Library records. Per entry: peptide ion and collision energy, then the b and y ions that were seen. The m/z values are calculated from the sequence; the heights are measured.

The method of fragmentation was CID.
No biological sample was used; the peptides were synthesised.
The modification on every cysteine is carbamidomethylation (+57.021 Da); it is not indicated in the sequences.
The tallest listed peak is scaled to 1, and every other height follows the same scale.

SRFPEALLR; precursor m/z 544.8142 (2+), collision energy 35
m=175.119 h=0.50 [y1+]
m=236.666 h=0.02 [y4++]
m=244.140 h=0.27 [b2+]
m=288.203 h=0.25 [y2+]
m=301.187 h=0.03 [y5++]
m=344.674 h=0.08 [b6++]
m=349.713 h=0.11 [y6++]
m=391.209 h=0.21 [b3+]
m=401.287 h=0.21 [y3+]
m=423.248 h=0.16 [y7++]
m=457.758 h=0.11 [b8++]
m=472.324 h=0.84 [y4+]
m=488.262 h=0.24 [b4+]
m=501.298 h=0.36 [y8++]
m=601.367 h=0.14 [y5+]
m=617.304 h=0.56 [b5+]
m=688.341 h=0.23 [b6+]
m=698.420 h=1.00 [y6+]
m=801.425 h=0.45 [b7+]
m=845.488 h=0.88 [y7+]
m=914.509 h=0.65 [b8+]

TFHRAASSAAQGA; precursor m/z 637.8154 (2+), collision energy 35
m=275.135 h=0.03 [y3+]
m=346.172 h=0.02 [y4+]
m=386.182 h=0.03 [b3+]
m=417.209 h=0.04 [y5+]
m=445.228 h=0.05 [y10++]
m=465.233 h=0.06 [b9++]
m=500.752 h=0.23 [b10++]
m=504.241 h=0.09 [y6+]
m=513.757 h=0.16 [y11++]
m=542.283 h=0.13 [b4+]
m=564.781 h=1.00 [b11++]
m=587.292 h=0.04 [y12++]
m=591.273 h=0.10 [y7+]
m=593.292 h=0.53 [b12++]
m=613.320 h=0.08 [b5+]
m=662.310 h=0.02 [y8+]
m=684.358 h=0.23 [b6+]
m=733.348 h=0.02 [y9+]
m=771.390 h=0.09 [b7+]
m=858.422 h=0.04 [b8+]
m=889.449 h=0.04 [y10+]
m=929.459 h=0.15 [b9+]
m=1000.496 h=0.29 [b10+]
m=1026.508 h=0.01 [y11+]

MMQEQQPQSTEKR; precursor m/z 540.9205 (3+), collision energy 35
m=175.119 h=0.01 [y1+]
m=263.088 h=0.08 [b2+]
m=303.214 h=0.06 [y2+]
m=391.147 h=0.04 [b3+]
m=423.227 h=0.14 [y7++]
m=487.257 h=0.03 [y8++]
m=520.189 h=0.06 [b4+]
m=533.304 h=0.02 [y4+]
m=551.286 h=0.04 [y9++]
m=615.807 h=0.20 [y10++]
m=620.336 h=0.02 [y5+]
m=648.248 h=0.02 [b5+]
m=679.837 h=1.00 [y11++]
m=745.357 h=0.39 [y12++]
m=776.307 h=0.04 [b6+]
m=845.448 h=0.04 [y7+]

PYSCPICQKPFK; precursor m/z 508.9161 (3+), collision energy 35
m=147.113 h=0.03 [y1+]
m=260.168 h=0.01 [y4++]
m=261.123 h=0.12 [b2+]
m=294.181 h=0.03 [y2+]
m=348.155 h=0.07 [b3+]
m=391.234 h=0.14 [y3+]
m=404.213 h=0.07 [y6++]
m=460.755 h=0.05 [y7++]
m=519.329 h=0.04 [y4+]
m=567.757 h=0.01 [b9++]
m=589.296 h=0.21 [y9++]
m=605.239 h=0.07 [b5+]
m=616.284 h=0.05 [b10++]
m=632.812 h=1.00 [y10++]
m=647.388 h=0.11 [y5+]
m=689.818 h=0.05 [b11++]
m=714.344 h=0.55 [y11++]
m=718.323 h=0.12 [b6+]
m=807.418 h=0.32 [y6+]
m=920.502 h=0.04 [y7+]
m=1017.555 h=0.09 [y8+]